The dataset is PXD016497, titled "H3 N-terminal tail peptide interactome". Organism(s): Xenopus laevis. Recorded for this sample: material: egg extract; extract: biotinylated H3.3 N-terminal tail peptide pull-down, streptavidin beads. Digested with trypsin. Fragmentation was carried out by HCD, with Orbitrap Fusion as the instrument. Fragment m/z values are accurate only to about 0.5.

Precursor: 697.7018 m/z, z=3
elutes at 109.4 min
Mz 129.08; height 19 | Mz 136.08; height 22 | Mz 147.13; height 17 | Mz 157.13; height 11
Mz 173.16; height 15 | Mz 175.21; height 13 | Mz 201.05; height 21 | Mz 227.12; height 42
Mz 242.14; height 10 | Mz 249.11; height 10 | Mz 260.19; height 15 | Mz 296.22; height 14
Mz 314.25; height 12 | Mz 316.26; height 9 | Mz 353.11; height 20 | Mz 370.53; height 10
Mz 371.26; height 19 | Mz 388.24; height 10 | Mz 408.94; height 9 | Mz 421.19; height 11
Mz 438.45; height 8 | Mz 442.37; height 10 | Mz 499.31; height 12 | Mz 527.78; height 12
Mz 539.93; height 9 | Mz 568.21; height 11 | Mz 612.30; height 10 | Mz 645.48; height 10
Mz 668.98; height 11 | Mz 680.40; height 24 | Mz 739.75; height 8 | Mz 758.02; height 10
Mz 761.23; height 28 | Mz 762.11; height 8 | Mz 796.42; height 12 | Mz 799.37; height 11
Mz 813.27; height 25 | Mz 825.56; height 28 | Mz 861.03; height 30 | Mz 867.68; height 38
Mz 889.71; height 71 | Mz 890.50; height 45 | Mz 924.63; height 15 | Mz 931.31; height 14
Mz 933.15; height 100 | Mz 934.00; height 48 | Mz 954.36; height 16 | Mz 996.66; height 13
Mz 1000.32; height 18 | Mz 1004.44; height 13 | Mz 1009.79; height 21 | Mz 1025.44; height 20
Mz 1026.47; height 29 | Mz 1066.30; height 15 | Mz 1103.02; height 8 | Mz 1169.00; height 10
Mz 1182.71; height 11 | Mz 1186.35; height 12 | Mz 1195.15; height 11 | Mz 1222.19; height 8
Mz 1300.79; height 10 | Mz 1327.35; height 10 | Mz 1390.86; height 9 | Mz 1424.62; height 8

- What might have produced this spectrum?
  1. (+42.01)-ALSGAEGLRQLAAMYEQLK | 99%

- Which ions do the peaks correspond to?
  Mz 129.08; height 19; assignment y1-H2O+ | Mz 136.08; height 22; assignment Imm-Y | Mz 147.13; height 17; assignment y1+ | Mz 157.13; height 11; assignment none
Mz 173.16; height 15; assignment none | Mz 175.21; height 13; assignment none | Mz 201.05; height 21; assignment none | Mz 227.12; height 42; assignment b2+
Mz 242.14; height 10; assignment y2-H2O+ | Mz 249.11; height 10; assignment none | Mz 260.19; height 15; assignment y2+ | Mz 296.22; height 14; assignment b3-H2O+
Mz 314.25; height 12; assignment b3+ | Mz 316.26; height 9; assignment none | Mz 353.11; height 20; assignment b4-H2O+ | Mz 370.53; height 10; assignment none
Mz 371.26; height 19; assignment b4+ or y3-NH3+ | Mz 388.24; height 10; assignment y3+ | Mz 408.94; height 9; assignment none | Mz 421.19; height 11; assignment none
Mz 438.45; height 8; assignment none | Mz 442.37; height 10; assignment none | Mz 499.31; height 12; assignment y4-H2O+ | Mz 527.78; height 12; assignment none
Mz 539.93; height 9; assignment none | Mz 568.21; height 11; assignment none | Mz 612.30; height 10; assignment none | Mz 645.48; height 10; assignment none
Mz 668.98; height 11; assignment none | Mz 680.40; height 24; assignment y5+ | Mz 739.75; height 8; assignment none | Mz 758.02; height 10; assignment none
Mz 761.23; height 28; assignment y13++ | Mz 762.11; height 8; assignment none | Mz 796.42; height 12; assignment none | Mz 799.37; height 11; assignment none
Mz 813.27; height 25; assignment none | Mz 825.56; height 28; assignment y14++ | Mz 861.03; height 30; assignment y15++ | Mz 867.68; height 38; assignment none
Mz 889.71; height 71; assignment y16++ | Mz 890.50; height 45; assignment none | Mz 924.63; height 15; assignment none | Mz 931.31; height 14; assignment none
Mz 933.15; height 100; assignment y17++ | Mz 934.00; height 48; assignment none | Mz 954.36; height 16; assignment none | Mz 996.66; height 13; assignment none
Mz 1000.32; height 18; assignment none | Mz 1004.44; height 13; assignment none | Mz 1009.79; height 21; assignment none | Mz 1025.44; height 20; assignment b10+
Mz 1026.47; height 29; assignment none | Mz 1066.30; height 15; assignment none | Mz 1103.02; height 8; assignment none | Mz 1169.00; height 10; assignment none
Mz 1182.71; height 11; assignment none | Mz 1186.35; height 12; assignment none | Mz 1195.15; height 11; assignment none | Mz 1222.19; height 8; assignment none
Mz 1300.79; height 10; assignment none | Mz 1327.35; height 10; assignment none | Mz 1390.86; height 9; assignment none | Mz 1424.62; height 8; assignment none

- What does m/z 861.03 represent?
  That's y15++ at m/z 861.03, in other words the last 15 residues (AEGLRQLAAMYEQLK), charge 2+.